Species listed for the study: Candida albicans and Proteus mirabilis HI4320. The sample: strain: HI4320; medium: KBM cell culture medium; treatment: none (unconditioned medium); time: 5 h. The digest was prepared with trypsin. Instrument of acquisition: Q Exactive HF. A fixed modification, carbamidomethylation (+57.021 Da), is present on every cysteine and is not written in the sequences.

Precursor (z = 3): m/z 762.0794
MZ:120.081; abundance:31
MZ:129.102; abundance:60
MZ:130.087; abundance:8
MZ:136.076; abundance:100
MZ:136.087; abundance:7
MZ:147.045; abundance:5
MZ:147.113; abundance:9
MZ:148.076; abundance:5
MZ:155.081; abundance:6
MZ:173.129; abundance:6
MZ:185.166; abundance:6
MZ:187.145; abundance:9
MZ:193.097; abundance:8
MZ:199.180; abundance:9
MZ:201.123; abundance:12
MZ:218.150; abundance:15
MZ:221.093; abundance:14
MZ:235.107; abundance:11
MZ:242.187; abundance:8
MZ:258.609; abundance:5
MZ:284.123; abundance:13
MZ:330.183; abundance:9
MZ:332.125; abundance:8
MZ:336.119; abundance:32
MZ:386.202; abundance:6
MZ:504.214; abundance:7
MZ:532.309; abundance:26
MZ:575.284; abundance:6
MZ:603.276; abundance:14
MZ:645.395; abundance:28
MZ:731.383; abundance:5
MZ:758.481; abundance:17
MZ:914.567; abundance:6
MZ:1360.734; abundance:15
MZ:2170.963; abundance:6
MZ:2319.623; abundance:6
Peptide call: YGDFSLLKPGEYGVILGSGLAK
Confidence: fairly confident
Calculated mass: 2283.2151 Da
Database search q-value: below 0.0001
From protein: Lipoprotein releasing system, transmembrane protein (lolC, B4EVF2)
Residues whose order the peaks leave open: Y1-G2, F4-K8, P9-Y12, G13-V14, G17-L20
Fragment annotation:
147.113 → y1
218.150 → y2
532.309 → y6
645.395 → y7
758.481 → y8
914.567 → y10
1360.734 → y14
221.093 → b2
336.119 → b3
129.102 → y1-18
130.087 → y1-17
201.123 → y2-17
193.097 → a2
155.081 → PG internal
235.107 → FS internal
242.187 → LK internal
284.123 → PGE internal
603.276 → PGEYGV internal
120.081 → imm F
136.076 → imm Y